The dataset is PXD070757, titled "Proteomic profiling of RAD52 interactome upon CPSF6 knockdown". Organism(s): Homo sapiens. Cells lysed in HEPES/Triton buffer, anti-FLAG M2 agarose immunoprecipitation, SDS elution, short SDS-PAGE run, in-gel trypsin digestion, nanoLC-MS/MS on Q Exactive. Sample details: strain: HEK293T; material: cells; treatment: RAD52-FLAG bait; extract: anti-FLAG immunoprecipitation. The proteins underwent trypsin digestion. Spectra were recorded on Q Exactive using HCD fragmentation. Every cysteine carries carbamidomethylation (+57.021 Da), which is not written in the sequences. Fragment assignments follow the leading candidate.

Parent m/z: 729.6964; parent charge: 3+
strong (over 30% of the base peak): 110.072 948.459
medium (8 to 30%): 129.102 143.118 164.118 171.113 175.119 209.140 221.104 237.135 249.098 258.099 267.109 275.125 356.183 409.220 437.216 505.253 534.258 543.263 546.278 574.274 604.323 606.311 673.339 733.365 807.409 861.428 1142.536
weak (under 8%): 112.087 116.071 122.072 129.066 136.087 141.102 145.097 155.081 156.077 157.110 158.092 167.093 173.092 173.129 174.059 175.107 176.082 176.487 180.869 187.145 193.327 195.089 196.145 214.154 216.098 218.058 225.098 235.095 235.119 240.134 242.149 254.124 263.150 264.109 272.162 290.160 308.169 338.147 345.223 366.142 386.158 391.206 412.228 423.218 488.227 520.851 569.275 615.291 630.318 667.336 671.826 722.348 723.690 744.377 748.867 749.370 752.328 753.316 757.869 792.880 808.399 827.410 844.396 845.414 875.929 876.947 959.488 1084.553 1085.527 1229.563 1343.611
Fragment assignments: 175.119 (y1 +R), 345.223 (y3 +GL), 505.253 (y4 +C), 604.323 (y5 +V), 733.365 (y6 +E), 861.428 (y7 +Q), 948.459 (y8 +S), 1085.527 (y9 +H), 543.263 (y9^2), 1142.536 (y10 +G), 1229.563 (y11 +S), 615.291 (y11^2), 671.826 (y12^2 +L), 722.348 (y13^2 +T), 757.869 (y14^2 +A), 807.409 (y15^2 +V), 875.929 (y16^2 +H), 171.113 (b2 +VA), 437.216 (b4 +EH), 574.274 (b5 +H), 673.339 (b6 +V), 744.377 (b7 +A), 845.414 (b8 +T), 423.218 (b8^2), 157.110 (y1-H2O), 158.092 (y1-NH3), 488.227 (y4-NH3), 844.396 (y7-NH3), 534.258 (y9-H2O^2), 748.867 (y14-H2O^2), 749.370 (y14-NH3^2), 827.410 (b8-H2O), 1084.553 (b11-H2O), 143.118 (a2), 272.162 (a3), 409.220 (a4), 546.278 (a5), 723.690 (prec-H2O^3), 145.097 (internal AT-CO), 155.081 (internal AT-H2O), 167.093 (internal GH-CO), 173.092 (internal AT), 195.089 (internal GH), 209.140 (internal HV-CO), 216.098 (internal SQ), 218.058 (internal CG), 225.098 (internal HS), 237.135 (internal HV), 249.098 (internal EH-H2O), 267.109 (internal EH), 275.125 (internal HH), 308.169 (internal HVA), 338.147 (internal AEH), 110.072 (imm H), 112.087 (imm R-NH3)
Rank 1: VAEHHVATLSGHSQEVCGLR, probability 0.99
Mods: only the fixed ones; Chemical formula: C91H147N31O30S; Mass error: +1.0 ppm; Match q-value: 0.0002; From protein: Cell division cycle protein 20 homolog (CDC20, Q12834); Location: 297-316; Residues whose order the peaks leave open: V1-A2, E3-H4, G18-L19